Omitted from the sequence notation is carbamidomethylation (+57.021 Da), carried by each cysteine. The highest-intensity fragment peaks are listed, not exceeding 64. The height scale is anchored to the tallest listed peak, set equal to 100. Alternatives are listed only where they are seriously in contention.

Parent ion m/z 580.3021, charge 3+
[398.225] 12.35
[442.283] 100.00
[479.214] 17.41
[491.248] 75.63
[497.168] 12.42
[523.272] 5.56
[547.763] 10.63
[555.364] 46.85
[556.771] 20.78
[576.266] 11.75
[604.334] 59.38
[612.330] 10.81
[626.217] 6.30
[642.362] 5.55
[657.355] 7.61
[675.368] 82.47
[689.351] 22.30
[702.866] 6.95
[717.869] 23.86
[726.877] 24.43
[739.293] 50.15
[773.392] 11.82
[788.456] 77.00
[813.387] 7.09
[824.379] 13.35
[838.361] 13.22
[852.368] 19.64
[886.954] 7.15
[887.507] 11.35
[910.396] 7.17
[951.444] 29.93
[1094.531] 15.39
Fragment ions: y5 = 491.248 | y6 +L = 604.334 | y7 +A = 675.368 | y8 +L = 788.456 | y9 +V = 887.507 | b5 = 739.293 | b6 +L = 852.368 | b7 +V = 951.444 | y7-H2O = 657.355 | a6 = 824.379 | int YDW(diox) = 497.168
First choice: IEYDW(diox)LVLALGAESK
How sure: 35%
Runners-up: another sequence or form (65%)
Precursor neutral mass: 1737.884 Da

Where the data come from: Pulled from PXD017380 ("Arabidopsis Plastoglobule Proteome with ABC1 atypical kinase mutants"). organism=Arabidopsis thaliana. Sample conditions: strain: Col-0; time: 2.5 weeks growth; medium: soil, 16 hour photoperiod. Protease used: trypsin. The mass spectrometer was Q Exactive.